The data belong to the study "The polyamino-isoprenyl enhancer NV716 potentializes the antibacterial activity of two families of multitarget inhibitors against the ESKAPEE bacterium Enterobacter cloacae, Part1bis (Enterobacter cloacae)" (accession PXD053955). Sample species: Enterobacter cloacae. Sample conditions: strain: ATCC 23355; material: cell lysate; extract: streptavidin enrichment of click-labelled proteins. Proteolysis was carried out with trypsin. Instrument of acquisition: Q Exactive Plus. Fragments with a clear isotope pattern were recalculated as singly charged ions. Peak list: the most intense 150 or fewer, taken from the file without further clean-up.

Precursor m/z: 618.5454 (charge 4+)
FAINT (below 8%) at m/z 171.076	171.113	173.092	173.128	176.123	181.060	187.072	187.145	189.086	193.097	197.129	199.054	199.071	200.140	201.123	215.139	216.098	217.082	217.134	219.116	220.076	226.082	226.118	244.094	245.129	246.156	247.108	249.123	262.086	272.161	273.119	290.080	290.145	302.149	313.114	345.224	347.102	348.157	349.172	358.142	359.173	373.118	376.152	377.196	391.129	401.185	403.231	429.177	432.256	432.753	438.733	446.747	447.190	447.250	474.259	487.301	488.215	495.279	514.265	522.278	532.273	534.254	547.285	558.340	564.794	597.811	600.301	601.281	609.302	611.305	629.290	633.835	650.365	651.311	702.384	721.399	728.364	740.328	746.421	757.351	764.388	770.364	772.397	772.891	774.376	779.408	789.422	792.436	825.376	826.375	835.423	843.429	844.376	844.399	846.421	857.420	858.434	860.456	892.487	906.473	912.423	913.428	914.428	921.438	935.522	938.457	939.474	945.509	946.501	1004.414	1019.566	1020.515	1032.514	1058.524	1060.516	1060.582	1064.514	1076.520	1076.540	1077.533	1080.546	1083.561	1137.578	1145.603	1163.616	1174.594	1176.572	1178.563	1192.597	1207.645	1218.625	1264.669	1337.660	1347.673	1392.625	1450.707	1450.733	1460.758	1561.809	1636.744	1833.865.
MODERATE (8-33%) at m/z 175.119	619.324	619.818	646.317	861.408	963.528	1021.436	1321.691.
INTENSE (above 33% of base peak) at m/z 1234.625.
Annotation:
  963.528 b9
  646.317 y5
  861.408 y7
  1321.691 b13
  175.119 y1
  1021.436 y8
  1060.582 b10
  774.376 y6
  779.408 b7
  1264.669 b12
  1207.645 b11
  403.231 y3
  532.273 y4
  892.487 b8
  757.351 y6-NH3
  290.145 y2
  488.215 internal PFGGE
  1450.733 b14
  302.149 internal PFG
  244.094 internal GGE
  1004.414 y8-NH3
  913.428 b17²⁺
  629.290 y5-NH3
  446.747 b8²⁺
  522.278 b10-NH3²⁺
  514.265 y4-H2O
  359.173 internal PFGG
  844.376 y7-NH3
  650.365 b6
  273.119 y2-NH3
  200.140 b2
  945.509 b9-H2O
  347.102 internal GEC[+57.0215]
  946.501 b9-NH3
  226.082 internal GGE-H2O
  176.123 y1+i
What it could be:
#1 KAELHAEIAPFGGEC[+57.0215]SQNEIDR	0.99
Modifications: carbamidomethylation on C15
Elemental formula: C104H163N31O37S
Theoretical neutral mass: 2470.1547 Da
Precursor error: -0.9 ppm
Intensity explained: 32%
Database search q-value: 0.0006
Order not fixed by the main ion series: K1-A2, E3-A6